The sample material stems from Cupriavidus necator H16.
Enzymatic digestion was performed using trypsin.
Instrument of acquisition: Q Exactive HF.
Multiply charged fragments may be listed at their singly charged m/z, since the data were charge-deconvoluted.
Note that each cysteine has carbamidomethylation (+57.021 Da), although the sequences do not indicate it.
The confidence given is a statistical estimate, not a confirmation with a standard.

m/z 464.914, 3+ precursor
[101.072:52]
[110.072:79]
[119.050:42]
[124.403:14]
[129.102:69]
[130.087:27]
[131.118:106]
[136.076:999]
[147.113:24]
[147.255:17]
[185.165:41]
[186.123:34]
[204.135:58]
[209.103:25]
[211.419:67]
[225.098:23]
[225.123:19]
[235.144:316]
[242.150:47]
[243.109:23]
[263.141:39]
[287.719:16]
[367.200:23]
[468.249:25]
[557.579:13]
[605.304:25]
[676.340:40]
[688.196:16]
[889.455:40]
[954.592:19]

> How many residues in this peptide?
The peptide has 12 residues.

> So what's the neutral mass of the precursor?
Neutral mass = 3 × (m/z − 1.00728) = 1391.720 Da.

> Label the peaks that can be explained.
101.072 Q immonium; 110.072 H immonium; 129.102 y(1)-18; 130.087 y(1)-17; 136.076 Y immonium; 147.113 y(1); 186.123 y(2)-18; 204.135 y(2); 209.103 internal-AH; 235.144 a(2); 242.150 internal-IQ; 243.109 internal-QN; 263.141 b(2); 367.200 y(3); 468.249 y(4); 605.304 y(5); 676.340 y(6); 889.455 y(8)

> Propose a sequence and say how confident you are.
YVIQNVAHTYGK (0.99)